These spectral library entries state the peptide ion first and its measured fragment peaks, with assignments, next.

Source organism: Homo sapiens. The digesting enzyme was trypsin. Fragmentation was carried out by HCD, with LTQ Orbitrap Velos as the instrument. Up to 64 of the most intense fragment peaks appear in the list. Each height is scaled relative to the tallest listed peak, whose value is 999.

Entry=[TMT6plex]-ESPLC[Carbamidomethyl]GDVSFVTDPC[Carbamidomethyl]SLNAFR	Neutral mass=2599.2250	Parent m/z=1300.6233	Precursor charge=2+
m/z	int	annotation
107.163	15
115.087	16
120.081	17	Imm-F
138.055	48
143.400	13
158.092	16	y1-NH3
175.119	53	y1
176.160	14
183.150	22
186.087	13
201.123	14
230.095	21
230.170	114	tag ion
254.114	17
258.091	43
327.112	15	PC[Carbamidomethyl]S-H2O internal
331.218	70	a1
333.086	24	C[Carbamidomethyl]GD internal
345.123	51	PC[Carbamidomethyl]S internal
356.040	13
359.213	119	b1
384.046	12
393.224	16	y3
418.101	13
418.250	40	a2
429.088	55
433.577	12
440.195	17
444.749	20
445.120	999
445.187	13
445.240	41
445.265	14
445.296	21
446.245	100	b2
477.697	14
481.817	230
490.243	21	y4-NH3
536.783	14
543.296	16	b3
572.248	19	PC[Carbamidomethyl]SLN internal
596.820	15
628.386	26	a4
656.382	43	b4
657.589	15
661.372	22
671.938	12
707.382	15	y6
775.223	12
873.457	30
889.397	13
946.454	27	y8-H2O
947.440	25	y8-NH3
964.466	373	y8
988.460	76	b7
1097.879	15
1174.563	20	b9
1199.294	12
1642.317	16
1927.560	43
1927.763	16
1941.418	19
1942.596	25
1951.807	17
ID confidence: 99%

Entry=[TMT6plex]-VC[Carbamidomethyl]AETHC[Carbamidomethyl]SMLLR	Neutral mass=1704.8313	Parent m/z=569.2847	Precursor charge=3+
m/z	int	annotation
102.055	102	Imm-E
104.053	37	Imm-M
110.071	999	Imm-H
112.087	30	Imm-R-NH3
116.016	51
116.071	39
133.043	131	Imm-C(cam)
155.093	52
156.113	37
158.092	74	y1-NH3
167.093	45
175.119	294	y1
191.085	32	SM-CO internal
199.180	38	LL-CO internal
204.080	43	C[Carbamidomethyl]A-CO internal
211.119	37	TH-CO internal
217.137	25	ML-CO internal
219.080	85	SM internal
220.075	32	C[Carbamidomethyl]S-CO internal
227.175	29	LL internal
230.059	40	C[Carbamidomethyl]S-H2O internal
230.170	209	tag ion
232.075	34	C[Carbamidomethyl]A internal
239.114	58	TH internal
245.132	26	ML internal
248.070	108	C[Carbamidomethyl]S internal
271.176	111	y2-NH3
288.203	53	y2
298.097	51	HC[Carbamidomethyl] internal
301.244	126	a1
329.239	239	b1
332.164	55	SML internal
346.265	66
361.100	134	C[Carbamidomethyl]SM-H2O internal
361.118	30	C[Carbamidomethyl]AE internal
379.110	175	C[Carbamidomethyl]SM internal
384.260	46	y3-NH3
398.260	64
401.287	52	y3
441.228	26
450.234	32
458.728	36	y7^2
461.274	67	a2
464.231	40	b6^2
489.269	363	b2
492.194	35	C[Carbamidomethyl]SML internal
498.742	32
530.249	39
532.312	169	a3
542.258	27
544.246	28	b7^2
560.307	281	b3
619.360	243	y5
661.354	203	a4
689.349	442	b4
746.370	73
761.379	28	y6-H2O
762.361	26	y6-NH3
762.402	100	a5
772.386	106	b5-H2O
779.390	401	y6
790.396	193	b5
916.449	83	y7
1017.496	32	y8
ID confidence: 99%

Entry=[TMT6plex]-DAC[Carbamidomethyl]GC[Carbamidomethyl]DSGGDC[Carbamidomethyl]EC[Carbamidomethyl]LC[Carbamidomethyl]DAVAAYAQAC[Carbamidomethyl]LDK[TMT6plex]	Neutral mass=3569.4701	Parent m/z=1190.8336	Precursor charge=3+
m/z	int	annotation
101.071	73	Imm-Q
133.043	454	Imm-C(cam)
136.076	392	Imm-Y
199.071	73
200.103	127	AQ internal
230.059	69
230.170	769	tag ion
235.108	151	AY internal
246.127	220	C[Carbamidomethyl]L-CO internal
271.141	74	AQA internal
272.070	75	C[Carbamidomethyl]E-H2O internal
274.122	201	C[Carbamidomethyl]L internal
276.065	405	C[Carbamidomethyl]D internal
290.080	234	C[Carbamidomethyl]E internal
306.145	111	AAY internal
343.107	81
345.197	282	b1
347.102	386	C[Carbamidomethyl]DA internal
359.102	128
376.275	987	y1
389.149	133	LC[Carbamidomethyl]D internal
397.162	69
416.234	303	b2
445.120	101
450.111	126	C[Carbamidomethyl]EC[Carbamidomethyl] internal
491.303	381	y2
498.191	83
517.697	112
548.270	144	a3
549.179	133	C[Carbamidomethyl]LC[Carbamidomethyl]D internal
576.264	404	b3
603.723	84
604.386	275	y3
633.286	248	b4
661.502	89
708.443	432
709.110	435
764.416	398	y4
765.321	135	a5
793.317	361	b5
835.454	457	y5
836.359	69
908.342	999	b6
963.512	212	y6
967.378	141	a7
995.375	404	b7
1034.549	317	y7
1052.394	318	b8
1109.417	224	b9
1197.611	154	y8
1206.434	155	b10-H2O
1224.443	883	b10
1268.646	159	y9
1339.687	151	y10
1356.474	93	a11
1384.473	207	b11
1485.518	181	a12
1513.517	324	b12
1516.973	74
1645.553	118	a13
1673.549	113	b13
1927.384	151
1942.520	84
1951.842	76
ID confidence: 99%